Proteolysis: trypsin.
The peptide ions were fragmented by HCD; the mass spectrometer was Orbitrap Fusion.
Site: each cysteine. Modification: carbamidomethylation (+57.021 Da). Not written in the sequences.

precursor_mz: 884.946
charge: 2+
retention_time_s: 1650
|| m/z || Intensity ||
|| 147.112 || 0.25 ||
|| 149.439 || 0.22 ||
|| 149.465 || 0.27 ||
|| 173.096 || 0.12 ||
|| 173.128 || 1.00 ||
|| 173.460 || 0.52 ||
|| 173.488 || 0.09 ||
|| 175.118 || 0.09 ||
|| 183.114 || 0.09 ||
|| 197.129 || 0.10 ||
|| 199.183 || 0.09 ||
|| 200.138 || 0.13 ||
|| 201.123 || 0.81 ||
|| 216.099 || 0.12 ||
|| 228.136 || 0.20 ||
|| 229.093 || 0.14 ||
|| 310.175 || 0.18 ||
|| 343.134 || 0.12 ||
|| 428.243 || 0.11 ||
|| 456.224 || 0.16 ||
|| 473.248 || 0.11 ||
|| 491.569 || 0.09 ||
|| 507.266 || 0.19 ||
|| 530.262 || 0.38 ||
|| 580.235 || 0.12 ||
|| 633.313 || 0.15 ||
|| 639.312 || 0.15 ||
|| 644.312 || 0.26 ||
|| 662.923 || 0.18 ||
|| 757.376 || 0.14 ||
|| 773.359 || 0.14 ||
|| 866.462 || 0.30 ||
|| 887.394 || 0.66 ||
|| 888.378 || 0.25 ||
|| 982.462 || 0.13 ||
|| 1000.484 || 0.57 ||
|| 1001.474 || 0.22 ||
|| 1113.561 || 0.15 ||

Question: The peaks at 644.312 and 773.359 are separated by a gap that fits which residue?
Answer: Gap: 129.047 | Match: glutamate (E) | Residue mass: 129.043

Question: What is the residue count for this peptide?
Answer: Peptide length = 15 residues.

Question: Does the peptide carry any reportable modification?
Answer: Negative.

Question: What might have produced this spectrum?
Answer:
* TVINNNLINENGYYK - 0.99

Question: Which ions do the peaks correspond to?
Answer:
  147.11 y1
  310.18 y2
  473.25 y3
  530.26 y4
  644.31 y5
  773.36 y6
  887.39 y7
  1000.48 y8
  1113.56 y9
  201.12 b2
  428.24 b4
  982.46 y8-H2O
  183.11 b2-H2O
  639.31 b6-NH3
  173.13 a2
  200.14 internal IN-CO
  228.14 internal IN
  229.09 internal NN
  343.13 internal NNN
  456.22 internal INNN